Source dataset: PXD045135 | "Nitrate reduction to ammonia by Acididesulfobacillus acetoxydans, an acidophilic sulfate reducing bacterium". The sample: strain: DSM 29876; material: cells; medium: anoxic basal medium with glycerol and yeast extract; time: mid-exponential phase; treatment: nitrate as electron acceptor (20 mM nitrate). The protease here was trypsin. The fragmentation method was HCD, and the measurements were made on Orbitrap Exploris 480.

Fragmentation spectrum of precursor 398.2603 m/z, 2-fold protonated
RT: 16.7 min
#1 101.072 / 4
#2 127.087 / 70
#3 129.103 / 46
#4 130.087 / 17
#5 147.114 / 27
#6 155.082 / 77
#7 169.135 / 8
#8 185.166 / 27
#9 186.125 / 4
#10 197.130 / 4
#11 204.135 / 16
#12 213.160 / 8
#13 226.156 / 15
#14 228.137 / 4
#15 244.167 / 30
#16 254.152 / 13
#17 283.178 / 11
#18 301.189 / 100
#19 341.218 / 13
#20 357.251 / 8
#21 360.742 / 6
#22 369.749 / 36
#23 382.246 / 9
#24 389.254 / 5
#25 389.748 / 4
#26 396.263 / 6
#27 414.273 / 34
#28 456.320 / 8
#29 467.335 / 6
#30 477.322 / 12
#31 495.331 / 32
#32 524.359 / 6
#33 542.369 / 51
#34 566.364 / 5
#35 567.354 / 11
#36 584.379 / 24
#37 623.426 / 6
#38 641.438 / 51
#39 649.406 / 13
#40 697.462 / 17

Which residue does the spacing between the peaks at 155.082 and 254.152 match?
The peaks are 99.070 apart, matching valine (V) with residue mass 99.068.

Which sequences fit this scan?
GPVKLPGK
Certainty: 99%

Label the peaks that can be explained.
127.09 is a2 | 129.10 is y1-H2O | 130.09 is y1-NH3 | 147.11 is y1 | 155.08 is b2 | 169.14 is internal PV-CO | 186.13 is y2-H2O | 197.13 is internal PV | 204.14 is y2 | 226.16 is a3 | 254.15 is b3 | 283.18 is y3-H2O | 301.19 is y3 | 369.75 is y7++ | 382.25 is b4 | 389.25 is prec-H2O++ | 389.75 is prec-NH3++ | 396.26 is y4-H2O | 414.27 is y4 | 467.34 is a5 | 477.32 is b5-H2O | 495.33 is b5 | 542.37 is y5 | 641.44 is y6 | 649.41 is b7

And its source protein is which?
Sulphite reductase, subunit A (DEACI_4025, A0A8S0WIA2), residues 25 to 32.